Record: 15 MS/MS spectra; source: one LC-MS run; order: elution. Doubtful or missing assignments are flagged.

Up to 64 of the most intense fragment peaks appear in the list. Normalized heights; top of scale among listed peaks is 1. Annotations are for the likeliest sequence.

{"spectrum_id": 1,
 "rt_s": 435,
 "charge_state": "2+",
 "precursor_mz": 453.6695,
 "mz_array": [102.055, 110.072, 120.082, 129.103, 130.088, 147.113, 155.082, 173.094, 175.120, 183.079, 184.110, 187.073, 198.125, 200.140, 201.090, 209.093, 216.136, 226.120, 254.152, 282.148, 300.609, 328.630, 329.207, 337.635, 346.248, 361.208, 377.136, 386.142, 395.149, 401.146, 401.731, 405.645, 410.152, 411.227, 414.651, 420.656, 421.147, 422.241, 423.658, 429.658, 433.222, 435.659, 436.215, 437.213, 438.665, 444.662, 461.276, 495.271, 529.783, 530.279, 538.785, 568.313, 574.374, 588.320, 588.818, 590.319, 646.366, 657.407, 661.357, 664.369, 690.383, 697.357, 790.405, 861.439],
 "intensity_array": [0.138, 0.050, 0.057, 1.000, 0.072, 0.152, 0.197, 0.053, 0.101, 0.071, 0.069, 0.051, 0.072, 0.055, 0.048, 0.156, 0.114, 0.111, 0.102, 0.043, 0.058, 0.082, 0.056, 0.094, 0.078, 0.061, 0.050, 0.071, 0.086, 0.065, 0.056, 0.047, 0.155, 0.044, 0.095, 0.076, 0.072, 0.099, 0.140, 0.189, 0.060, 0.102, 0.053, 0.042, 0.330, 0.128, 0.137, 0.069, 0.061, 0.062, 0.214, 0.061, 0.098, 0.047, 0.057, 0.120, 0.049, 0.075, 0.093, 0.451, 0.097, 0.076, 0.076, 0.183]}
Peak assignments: nothing assigned
Proposed peptides: unknown

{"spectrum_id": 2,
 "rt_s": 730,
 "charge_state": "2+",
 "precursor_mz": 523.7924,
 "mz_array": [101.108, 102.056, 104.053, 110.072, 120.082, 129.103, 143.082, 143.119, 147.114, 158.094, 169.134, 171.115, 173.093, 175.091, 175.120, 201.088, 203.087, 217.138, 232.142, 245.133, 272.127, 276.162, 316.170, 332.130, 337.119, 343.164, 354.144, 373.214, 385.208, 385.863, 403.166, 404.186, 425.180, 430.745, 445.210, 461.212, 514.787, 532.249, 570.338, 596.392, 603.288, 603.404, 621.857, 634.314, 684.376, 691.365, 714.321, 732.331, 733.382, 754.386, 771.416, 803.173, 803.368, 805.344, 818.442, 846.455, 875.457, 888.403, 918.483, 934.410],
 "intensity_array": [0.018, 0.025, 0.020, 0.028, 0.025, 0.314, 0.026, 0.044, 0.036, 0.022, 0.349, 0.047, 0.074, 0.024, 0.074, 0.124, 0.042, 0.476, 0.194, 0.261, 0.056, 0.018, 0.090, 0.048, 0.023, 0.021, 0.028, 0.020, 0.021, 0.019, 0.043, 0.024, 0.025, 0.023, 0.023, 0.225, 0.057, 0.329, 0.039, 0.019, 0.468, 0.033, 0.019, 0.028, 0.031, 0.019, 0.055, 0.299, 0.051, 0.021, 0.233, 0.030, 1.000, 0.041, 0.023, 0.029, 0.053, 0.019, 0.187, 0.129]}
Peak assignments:
mz,ion
771.416,y7
918.483,y8
175.120,y1
514.787,parent-18^2
570.338,y5
684.376,y6
120.082,Imm-F
158.094,y1-17
754.386,y7-17
101.108,a1
Proposed peptides:
#1 KFSNGPQIR	90%
Modified residues: none; Theoretical neutral mass: 1045.5669 Da; Mass error: +3.2 ppm; Share of listed intensity explained: 12%; Protein match: Uncharacterized protein (C3Y92_16525, A0A4P6HRC0)
Apparently also in the isolation window: LMAEAAGGDGR (2+, m/z 524.25): y2 232.142, b2 245.133, b3 316.170, b4 445.210, y5 461.212, y6 532.249, y7 603.288, y8 732.331, y9 803.368, y10 934.410

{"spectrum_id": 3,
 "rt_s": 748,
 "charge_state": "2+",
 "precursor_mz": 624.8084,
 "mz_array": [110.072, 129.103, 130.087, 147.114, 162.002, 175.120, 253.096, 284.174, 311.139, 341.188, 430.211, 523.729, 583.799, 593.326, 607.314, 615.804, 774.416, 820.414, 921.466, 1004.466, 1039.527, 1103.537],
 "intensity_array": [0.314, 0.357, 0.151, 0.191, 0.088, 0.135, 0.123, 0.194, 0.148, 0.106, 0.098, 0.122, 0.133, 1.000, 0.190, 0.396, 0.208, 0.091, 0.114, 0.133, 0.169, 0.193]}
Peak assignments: nothing assigned
Proposed peptides: unassigned

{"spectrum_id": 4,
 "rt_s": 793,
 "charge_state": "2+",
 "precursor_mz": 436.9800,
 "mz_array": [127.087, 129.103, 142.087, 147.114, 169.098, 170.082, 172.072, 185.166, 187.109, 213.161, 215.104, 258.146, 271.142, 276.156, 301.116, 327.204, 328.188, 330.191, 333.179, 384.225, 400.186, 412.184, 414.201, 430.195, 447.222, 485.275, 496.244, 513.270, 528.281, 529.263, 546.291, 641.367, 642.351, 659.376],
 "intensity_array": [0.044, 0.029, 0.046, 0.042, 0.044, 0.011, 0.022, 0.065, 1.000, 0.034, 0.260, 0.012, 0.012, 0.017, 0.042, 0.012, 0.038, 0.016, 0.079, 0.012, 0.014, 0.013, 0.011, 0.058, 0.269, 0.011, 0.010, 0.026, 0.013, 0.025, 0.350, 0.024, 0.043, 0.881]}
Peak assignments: nothing assigned
Proposed peptides: no reliable match

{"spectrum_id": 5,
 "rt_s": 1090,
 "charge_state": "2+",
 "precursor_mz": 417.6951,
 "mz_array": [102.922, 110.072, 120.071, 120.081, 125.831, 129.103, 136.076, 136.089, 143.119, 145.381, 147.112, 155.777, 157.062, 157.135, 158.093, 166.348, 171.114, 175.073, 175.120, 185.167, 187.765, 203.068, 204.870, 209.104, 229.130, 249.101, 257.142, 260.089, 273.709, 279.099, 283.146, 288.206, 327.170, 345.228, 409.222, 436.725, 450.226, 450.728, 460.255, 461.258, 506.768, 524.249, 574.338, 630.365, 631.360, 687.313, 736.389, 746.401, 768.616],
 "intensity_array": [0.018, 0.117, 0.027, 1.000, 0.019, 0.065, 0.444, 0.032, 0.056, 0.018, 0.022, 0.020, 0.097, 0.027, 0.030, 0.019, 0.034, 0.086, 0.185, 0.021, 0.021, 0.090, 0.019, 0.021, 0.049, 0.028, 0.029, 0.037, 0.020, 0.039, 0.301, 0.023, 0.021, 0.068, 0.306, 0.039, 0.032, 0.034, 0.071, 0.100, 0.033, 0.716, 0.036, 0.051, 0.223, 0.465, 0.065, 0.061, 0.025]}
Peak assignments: nothing assigned
Proposed peptides: none found

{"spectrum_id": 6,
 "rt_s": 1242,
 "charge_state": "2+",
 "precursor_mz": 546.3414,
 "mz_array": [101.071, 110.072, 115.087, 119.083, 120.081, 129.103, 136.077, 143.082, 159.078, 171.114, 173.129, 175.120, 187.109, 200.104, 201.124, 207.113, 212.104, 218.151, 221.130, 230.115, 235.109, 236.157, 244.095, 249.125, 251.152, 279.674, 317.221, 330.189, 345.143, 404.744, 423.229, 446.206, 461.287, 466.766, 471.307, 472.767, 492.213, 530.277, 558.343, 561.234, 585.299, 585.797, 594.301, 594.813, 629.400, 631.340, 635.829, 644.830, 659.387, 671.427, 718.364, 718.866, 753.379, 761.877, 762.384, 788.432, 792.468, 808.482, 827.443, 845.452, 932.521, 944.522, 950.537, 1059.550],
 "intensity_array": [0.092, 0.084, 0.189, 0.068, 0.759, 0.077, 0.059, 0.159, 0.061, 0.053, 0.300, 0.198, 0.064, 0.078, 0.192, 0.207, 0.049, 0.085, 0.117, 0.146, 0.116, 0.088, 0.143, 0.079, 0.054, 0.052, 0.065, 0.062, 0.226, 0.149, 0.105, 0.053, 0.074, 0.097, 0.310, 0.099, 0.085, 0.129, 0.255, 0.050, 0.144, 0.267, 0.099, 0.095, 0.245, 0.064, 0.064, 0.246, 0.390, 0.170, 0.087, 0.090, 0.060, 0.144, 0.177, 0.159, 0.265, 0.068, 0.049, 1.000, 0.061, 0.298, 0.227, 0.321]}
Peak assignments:
mz,ion
175.120,y1
671.427,y6
404.744,y7^2
101.071,Imm-Q
110.072,Imm-H
461.287,y8^2
808.482,y7
171.114,b2
Proposed peptides:
#1 VALHAQALLR	70%
Apparently also in the isolation window: LSFTQDVGETSPAKR (3+, m/z 545.95): b2 201.124, y4 471.307, y5 558.343, y6 659.387, y7 788.432, y8 845.452, y9 944.522, y10 1059.550

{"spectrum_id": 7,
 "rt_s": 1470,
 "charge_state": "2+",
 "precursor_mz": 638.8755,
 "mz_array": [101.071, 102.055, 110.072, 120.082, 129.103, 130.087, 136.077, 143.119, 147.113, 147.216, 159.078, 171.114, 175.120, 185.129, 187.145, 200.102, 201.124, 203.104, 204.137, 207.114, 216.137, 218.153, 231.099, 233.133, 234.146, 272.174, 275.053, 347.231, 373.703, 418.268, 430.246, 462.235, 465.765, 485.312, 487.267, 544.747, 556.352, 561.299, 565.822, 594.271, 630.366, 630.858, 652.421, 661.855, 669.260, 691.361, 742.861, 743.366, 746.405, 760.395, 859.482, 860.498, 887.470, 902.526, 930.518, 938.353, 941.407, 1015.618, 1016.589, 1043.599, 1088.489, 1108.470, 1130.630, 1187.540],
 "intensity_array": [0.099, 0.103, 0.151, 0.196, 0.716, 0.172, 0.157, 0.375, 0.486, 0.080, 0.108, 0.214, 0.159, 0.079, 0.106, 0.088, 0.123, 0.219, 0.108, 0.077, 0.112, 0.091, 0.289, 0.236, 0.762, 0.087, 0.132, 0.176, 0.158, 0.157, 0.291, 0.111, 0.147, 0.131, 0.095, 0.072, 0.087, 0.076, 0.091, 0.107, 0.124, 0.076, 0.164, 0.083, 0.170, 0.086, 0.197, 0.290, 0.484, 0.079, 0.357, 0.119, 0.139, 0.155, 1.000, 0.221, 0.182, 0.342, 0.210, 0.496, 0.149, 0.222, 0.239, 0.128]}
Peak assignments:
mz,ion
930.518,b10
234.146,y2
129.103,y1-18
1043.599,b11
147.113,y1
746.405,b8
143.119,internal-GL-28
859.482,b9
430.246,b9^2
1130.630,b12
171.114,internal-GL
120.082,Imm-F
347.231,y3
130.087,y1-17
373.703,b8^2
418.268,y4
902.526,a10
465.765,b10^2
630.366,parent-17^2
201.124,internal-IS
216.137,y2-18
159.078,internal-GT
565.822,b12^2
185.129,internal-LA
Proposed peptides:
#1 RFGGTGLGLAISK	85%
Modified residues: none; Theoretical neutral mass: 1275.7299 Da; Mass error: +5.1 ppm; Share of listed intensity explained: 56%

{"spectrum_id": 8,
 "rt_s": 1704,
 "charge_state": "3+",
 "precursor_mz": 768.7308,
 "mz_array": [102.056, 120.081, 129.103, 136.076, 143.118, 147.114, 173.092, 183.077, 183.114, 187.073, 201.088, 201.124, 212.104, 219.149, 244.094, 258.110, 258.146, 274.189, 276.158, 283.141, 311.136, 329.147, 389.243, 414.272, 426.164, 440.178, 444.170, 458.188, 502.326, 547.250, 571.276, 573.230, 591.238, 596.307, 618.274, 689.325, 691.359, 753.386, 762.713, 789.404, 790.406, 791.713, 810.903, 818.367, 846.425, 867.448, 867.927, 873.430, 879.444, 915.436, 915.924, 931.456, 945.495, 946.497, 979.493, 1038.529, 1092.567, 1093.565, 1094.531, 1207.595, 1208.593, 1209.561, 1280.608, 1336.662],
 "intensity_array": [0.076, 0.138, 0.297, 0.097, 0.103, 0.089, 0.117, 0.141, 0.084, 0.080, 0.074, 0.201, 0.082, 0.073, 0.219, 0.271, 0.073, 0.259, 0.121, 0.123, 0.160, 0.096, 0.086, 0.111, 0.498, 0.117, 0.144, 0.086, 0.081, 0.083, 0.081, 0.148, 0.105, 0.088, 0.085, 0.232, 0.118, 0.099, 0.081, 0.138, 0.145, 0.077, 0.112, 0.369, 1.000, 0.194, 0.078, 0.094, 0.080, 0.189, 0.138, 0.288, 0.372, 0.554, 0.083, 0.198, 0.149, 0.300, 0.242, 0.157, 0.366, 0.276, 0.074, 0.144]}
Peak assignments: nothing assigned
Proposed peptides: no peptide assigned
Several fragments fit a peptide of similar m/z: EAGADFVGGDDLIEK (2+, m/z 768.37): y1 147.114, b2 201.088, b3 258.110, y2 276.158, b4 329.147, b5 444.170, y4 502.326, b6 591.238, y7 789.404, y8 846.425, y9 945.495

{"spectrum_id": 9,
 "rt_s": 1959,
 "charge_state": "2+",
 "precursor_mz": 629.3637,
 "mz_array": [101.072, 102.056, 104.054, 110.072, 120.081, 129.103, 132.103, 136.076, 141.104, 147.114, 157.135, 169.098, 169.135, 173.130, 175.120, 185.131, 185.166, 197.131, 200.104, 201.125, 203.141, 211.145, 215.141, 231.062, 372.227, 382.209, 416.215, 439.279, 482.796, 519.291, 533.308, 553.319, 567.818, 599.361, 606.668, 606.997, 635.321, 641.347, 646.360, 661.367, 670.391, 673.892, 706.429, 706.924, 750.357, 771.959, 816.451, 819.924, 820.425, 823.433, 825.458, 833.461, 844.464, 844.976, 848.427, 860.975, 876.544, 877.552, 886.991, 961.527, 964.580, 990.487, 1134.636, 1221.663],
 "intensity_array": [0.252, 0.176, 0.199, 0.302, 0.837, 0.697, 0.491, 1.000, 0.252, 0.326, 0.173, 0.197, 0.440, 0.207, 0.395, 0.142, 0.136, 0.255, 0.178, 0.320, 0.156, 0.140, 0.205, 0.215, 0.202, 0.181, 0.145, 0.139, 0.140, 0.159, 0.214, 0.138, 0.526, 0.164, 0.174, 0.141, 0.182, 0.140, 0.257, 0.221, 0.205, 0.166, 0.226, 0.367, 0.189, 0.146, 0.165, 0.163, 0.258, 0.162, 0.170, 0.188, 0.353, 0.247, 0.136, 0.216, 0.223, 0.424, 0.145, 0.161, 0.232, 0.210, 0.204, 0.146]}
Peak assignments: nothing assigned
Proposed peptides: no confident match

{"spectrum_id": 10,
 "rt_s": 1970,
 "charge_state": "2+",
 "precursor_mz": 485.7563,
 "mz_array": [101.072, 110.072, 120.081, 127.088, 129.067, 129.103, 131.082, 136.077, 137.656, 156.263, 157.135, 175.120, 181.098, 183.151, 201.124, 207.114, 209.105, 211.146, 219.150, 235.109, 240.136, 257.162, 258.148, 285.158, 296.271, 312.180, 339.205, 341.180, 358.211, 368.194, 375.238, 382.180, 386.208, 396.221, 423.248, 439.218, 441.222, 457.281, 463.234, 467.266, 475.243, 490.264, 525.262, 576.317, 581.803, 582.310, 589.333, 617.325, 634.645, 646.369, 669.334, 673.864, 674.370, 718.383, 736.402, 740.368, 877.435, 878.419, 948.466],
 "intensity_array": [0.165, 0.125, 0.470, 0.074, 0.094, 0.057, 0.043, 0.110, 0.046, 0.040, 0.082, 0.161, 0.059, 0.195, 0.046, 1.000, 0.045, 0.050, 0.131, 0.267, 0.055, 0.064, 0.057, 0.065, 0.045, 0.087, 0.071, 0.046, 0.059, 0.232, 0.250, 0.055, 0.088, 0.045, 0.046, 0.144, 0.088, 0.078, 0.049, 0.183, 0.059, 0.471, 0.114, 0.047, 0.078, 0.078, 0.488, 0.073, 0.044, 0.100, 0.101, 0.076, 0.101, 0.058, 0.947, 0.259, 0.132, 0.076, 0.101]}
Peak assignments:
mz,ion
207.114,a2
736.402,y6
589.333,y5
490.264,y4
120.081,Imm-F
235.109,b2
375.238,y3
175.120,y1
358.211,y3-17
718.383,y6-18
382.180,b3
463.234,b4-18
201.124,internal-LS
Proposed peptides:
#1 SFFVDLSR	80%
Apparently also in the isolation window: GAGPTPILALTAHALDEHR (4+, m/z 485.77): b2 129.067, y2 312.180, y3 441.222, y5 669.334, y6 740.368, y7 877.435, y8 948.466

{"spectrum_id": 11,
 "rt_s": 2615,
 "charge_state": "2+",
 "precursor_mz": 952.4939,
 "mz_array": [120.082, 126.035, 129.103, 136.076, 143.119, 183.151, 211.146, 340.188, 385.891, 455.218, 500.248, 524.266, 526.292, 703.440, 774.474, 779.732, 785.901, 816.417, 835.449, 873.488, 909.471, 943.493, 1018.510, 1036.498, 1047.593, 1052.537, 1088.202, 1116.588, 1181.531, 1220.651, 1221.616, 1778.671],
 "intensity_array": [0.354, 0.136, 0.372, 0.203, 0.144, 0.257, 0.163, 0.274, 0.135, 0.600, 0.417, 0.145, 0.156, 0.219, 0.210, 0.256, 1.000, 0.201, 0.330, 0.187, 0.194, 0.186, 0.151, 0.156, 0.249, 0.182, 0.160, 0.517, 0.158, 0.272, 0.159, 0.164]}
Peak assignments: nothing assigned
Proposed peptides: unidentified

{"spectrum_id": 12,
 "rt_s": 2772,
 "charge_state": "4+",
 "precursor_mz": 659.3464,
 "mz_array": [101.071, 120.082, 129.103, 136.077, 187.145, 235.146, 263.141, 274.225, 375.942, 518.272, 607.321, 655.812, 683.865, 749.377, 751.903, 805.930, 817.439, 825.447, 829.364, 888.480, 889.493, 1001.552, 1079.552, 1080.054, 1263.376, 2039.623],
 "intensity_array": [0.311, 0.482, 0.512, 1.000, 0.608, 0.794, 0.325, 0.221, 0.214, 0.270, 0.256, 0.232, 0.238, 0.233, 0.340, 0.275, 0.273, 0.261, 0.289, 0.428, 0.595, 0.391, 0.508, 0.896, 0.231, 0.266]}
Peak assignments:
mz,ion
136.077,Imm-Y
1080.054,y20^2 isotope
235.146,a2
129.103,y1-18
1079.552,y20^2
120.082,Imm-F
888.480,y7
1001.552,y8
263.141,b2
101.071,Imm-Q
817.439,y6
518.272,y4
Proposed peptides:
#1 VYTIGGFSSHAGQSQILAWLSHFK	90%
Modified residues: none; Theoretical neutral mass: 2633.3391 Da; Mass error: +6.6 ppm; Share of listed intensity explained: 59%; Protein match: MBL fold hydrolase (C3Y92_09915, A0A4V0YQU5)

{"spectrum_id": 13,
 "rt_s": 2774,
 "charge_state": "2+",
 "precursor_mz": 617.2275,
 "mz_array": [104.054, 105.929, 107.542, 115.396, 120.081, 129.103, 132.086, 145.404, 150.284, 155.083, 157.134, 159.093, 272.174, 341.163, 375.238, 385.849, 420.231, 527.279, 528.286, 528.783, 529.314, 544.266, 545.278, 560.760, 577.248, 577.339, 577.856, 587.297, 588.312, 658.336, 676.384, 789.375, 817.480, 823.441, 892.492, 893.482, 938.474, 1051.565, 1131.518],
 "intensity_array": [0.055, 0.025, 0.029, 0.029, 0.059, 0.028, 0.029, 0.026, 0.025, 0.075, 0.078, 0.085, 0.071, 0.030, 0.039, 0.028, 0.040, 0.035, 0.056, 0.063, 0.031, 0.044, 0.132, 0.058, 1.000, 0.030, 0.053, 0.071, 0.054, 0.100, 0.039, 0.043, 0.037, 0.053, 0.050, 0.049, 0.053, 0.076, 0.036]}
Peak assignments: nothing assigned
Proposed peptides: unknown

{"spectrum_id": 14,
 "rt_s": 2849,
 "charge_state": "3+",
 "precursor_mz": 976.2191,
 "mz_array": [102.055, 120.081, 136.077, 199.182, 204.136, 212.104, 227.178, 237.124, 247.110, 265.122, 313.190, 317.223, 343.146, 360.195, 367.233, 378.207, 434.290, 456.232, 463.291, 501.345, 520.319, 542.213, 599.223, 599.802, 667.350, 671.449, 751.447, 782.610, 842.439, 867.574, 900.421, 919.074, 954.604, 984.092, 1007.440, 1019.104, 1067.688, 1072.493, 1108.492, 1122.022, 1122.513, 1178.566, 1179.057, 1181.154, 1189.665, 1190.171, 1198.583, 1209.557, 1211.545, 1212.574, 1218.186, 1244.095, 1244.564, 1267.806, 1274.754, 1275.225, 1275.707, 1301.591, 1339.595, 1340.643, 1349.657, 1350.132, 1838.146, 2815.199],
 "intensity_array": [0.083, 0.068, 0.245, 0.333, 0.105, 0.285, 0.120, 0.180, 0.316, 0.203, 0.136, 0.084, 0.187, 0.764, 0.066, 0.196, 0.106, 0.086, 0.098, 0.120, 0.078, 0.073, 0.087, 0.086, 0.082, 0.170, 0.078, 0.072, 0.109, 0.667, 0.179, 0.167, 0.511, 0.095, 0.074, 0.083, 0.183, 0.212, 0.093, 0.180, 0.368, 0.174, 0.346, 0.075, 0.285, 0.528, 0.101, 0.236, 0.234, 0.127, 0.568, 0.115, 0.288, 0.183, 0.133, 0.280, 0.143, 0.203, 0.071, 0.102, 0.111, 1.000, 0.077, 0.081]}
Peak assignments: nothing assigned
Proposed peptides: no confident match

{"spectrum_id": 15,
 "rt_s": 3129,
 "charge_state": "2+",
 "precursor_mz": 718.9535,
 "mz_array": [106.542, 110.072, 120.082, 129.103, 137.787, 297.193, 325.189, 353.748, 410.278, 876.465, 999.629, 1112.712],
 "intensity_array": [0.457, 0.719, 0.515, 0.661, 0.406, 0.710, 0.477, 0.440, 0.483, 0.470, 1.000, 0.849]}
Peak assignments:
mz,ion
999.629,y11
1112.712,y12
297.193,a4
129.103,y1-18
325.189,b4
Proposed peptides:
#1 GPGLLGSLLVGLAAAK	60%

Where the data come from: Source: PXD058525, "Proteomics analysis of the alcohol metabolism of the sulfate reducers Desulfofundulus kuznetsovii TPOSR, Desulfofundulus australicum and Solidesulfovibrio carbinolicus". The sample: material: cells; genotype: wild type; treatment: electron donor: methanol; dose: 20 mM; medium: sulfate basal medium with cobalt and vitamin B12; time: mid-exponential phase. Enzymatic digestion was performed using trypsin. Measured on Orbitrap Exploris 480 (HCD).